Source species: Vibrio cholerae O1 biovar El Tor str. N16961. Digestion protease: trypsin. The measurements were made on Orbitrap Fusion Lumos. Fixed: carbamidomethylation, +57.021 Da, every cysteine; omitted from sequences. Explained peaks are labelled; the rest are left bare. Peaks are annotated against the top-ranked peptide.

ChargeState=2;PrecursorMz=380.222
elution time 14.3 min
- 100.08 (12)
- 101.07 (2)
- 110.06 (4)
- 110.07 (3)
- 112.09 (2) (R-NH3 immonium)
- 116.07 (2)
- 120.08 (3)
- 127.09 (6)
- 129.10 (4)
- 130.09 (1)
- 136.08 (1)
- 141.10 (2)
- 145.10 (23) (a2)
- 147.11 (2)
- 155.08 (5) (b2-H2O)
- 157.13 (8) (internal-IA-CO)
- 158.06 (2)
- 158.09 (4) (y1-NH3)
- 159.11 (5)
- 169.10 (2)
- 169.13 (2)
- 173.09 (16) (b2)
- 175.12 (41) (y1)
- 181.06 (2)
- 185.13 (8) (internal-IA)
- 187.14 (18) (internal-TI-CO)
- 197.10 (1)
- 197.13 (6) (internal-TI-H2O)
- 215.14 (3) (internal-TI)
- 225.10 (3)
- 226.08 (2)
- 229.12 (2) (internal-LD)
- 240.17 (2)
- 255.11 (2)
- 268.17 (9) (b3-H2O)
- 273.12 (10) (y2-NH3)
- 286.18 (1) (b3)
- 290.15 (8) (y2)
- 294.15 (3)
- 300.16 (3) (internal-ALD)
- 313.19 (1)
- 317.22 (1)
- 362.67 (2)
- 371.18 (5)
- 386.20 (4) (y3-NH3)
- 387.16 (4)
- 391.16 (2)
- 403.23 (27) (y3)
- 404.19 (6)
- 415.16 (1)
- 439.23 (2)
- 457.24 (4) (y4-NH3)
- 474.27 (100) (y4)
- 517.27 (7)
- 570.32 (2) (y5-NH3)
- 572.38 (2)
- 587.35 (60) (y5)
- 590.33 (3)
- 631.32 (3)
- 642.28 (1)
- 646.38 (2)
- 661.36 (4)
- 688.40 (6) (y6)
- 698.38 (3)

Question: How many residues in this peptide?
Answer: It has 7 residues.

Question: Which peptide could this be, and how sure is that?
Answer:
  ATIALDR [near certain, 99%]

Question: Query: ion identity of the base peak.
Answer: The identity of the m/z 474.27 peak is y4: the last 4 residues (ALDR), charge 1+.